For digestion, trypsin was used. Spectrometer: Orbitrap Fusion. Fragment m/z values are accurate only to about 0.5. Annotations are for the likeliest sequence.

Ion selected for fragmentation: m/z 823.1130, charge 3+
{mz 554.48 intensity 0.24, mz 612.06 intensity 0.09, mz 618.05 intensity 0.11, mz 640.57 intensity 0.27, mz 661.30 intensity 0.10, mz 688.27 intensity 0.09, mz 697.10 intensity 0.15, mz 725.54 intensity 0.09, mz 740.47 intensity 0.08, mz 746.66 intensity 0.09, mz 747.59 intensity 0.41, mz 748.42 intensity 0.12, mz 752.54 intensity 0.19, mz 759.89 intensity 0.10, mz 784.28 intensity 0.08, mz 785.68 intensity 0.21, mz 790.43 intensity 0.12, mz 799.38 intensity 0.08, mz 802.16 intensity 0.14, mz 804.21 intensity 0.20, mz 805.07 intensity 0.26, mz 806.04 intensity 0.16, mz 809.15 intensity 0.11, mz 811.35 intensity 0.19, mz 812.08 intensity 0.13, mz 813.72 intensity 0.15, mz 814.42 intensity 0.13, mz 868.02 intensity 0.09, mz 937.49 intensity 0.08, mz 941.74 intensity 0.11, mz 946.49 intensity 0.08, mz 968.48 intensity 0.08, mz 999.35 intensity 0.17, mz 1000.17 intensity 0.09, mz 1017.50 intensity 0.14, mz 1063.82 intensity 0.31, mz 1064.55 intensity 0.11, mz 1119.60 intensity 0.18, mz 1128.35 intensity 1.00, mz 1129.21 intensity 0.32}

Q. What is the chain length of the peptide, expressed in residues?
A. The peptide is 22 residues long.

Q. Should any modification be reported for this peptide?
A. Yes, it bears oxidation on M6.

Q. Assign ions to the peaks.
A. y10++ (554.48), y11++ (612.06), y12++ (640.57), y13++ (697.10), y14++ (747.59), y21+++ (785.68), y15++ (804.21), y16++ (868.02), y17++ (941.74), y18++ (999.35), y19++ (1063.82), y20++ (1128.35)

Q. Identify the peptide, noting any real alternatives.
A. IVEEDM[Oxidation]QLTLGDPARPLLVSVR
Certainty: almost certain

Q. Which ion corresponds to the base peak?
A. The ion at m/z 1128.35 is y20++, corresponding to the last 20 residues (EEDMQLTLGDPARPLLVSVR), charge 2+.